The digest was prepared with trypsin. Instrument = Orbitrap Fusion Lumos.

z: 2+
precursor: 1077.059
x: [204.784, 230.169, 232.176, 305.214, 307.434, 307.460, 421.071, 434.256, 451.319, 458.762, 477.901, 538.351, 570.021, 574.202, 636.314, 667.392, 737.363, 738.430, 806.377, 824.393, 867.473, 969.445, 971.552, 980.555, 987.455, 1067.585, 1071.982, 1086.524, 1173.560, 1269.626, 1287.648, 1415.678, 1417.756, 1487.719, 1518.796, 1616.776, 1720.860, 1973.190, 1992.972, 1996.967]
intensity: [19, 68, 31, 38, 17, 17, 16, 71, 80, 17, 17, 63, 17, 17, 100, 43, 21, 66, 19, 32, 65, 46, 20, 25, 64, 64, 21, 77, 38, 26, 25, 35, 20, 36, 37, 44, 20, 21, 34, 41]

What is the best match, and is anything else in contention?
[+304.2071]-ESDTSYVSLEAESK[+304.2071]
Confidence in the match: 99%

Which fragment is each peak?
{"305.214": "intact tag", "434.256": "b1", "451.319": "y1", "538.351": "y2", "636.314": "b3", "667.392": "y3", "737.363": "b4", "738.430": "y4", "806.377": "b5-H2O", "824.393": "b5", "867.473": "y5", "969.445": "b6-H2O", "980.555": "y6", "987.455": "b6", "1067.585": "y7", "1086.524": "b7", "1173.560": "b8", "1415.678": "b10"}

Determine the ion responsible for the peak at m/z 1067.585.
The peak at m/z 1067.585 belongs to y7, i.e. the last 7 residues (SLEAESK), charge 1+.

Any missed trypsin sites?
No site was missed.

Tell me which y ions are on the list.
y1, y2, y3, y4, y5, y6 and y7.

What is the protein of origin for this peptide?
C-reactive protein (Crp, P14847), residues 33 to 46.